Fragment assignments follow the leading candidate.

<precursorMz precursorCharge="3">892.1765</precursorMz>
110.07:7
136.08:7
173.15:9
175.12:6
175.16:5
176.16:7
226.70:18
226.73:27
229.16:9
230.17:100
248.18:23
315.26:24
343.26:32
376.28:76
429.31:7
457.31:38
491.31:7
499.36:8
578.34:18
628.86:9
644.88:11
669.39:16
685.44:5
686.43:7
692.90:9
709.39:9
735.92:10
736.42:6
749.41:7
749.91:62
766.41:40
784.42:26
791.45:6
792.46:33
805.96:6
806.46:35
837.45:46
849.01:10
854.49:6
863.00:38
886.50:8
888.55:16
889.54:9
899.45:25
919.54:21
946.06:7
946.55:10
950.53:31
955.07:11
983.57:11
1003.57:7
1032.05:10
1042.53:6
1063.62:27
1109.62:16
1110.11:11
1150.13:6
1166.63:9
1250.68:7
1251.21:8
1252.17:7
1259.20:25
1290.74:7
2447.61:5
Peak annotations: tag ion 230.17, a1 315.26, b1 343.26, y1 376.28, a2 429.31, b2 457.31, y2 491.31, y3 578.34, b7 2+ 628.86, b4 669.39, b8 2+ 692.90, y4 709.39, b9 2+ 749.91, y5 766.41, b5 784.42, b10 2+ 806.46, y6 837.45, b11-NH3 2+ 854.49, b11 2+ 863.00, prec-NH3 3+ 886.50, y12 2+ 888.55, b6 899.45, b12 2+ 919.54, y13 2+ 946.06, b13-NH3 2+ 946.55, y7 950.53, b13 2+ 955.07, b14 2+ 983.57, y14 2+ 1003.57, y8 1063.62, y16 2+ 1109.62, y16 2+ 13C 1110.11, b17 2+ 1150.13, y17 2+ 1166.63, y10 1290.74
Candidate: (tmt)-LNPDDDK(tmt)QNILLAGMSDK(tmt), high, 99%
Modified residues: a TMT 6/10/11-plex tag on the N-terminus, a TMT 6/10/11-plex tag on K7 and a TMT 6/10/11-plex tag on K18
Theoretical neutral mass: 2673.4616 Da
Bond coverage: 16 of 17
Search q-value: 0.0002
Measured neutral mass: 2673.508 Da
Order not fixed by the main ion series: P3-D4

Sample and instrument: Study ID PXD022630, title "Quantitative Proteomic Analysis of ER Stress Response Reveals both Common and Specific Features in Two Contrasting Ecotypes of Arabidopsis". Sample origin: Arabidopsis thaliana. Whole 9-day-old seedlings treated 12 h with 5 µg/mL tunicamycin or untreated; urea lysis, TCA precipitation, trypsin digestion, TMT labelling, high-pH reverse-phase fractionation, nanoLC-MS/MS on Q Exactive Plus. Digestion protease: trypsin. Fragment ions were generated by HCD.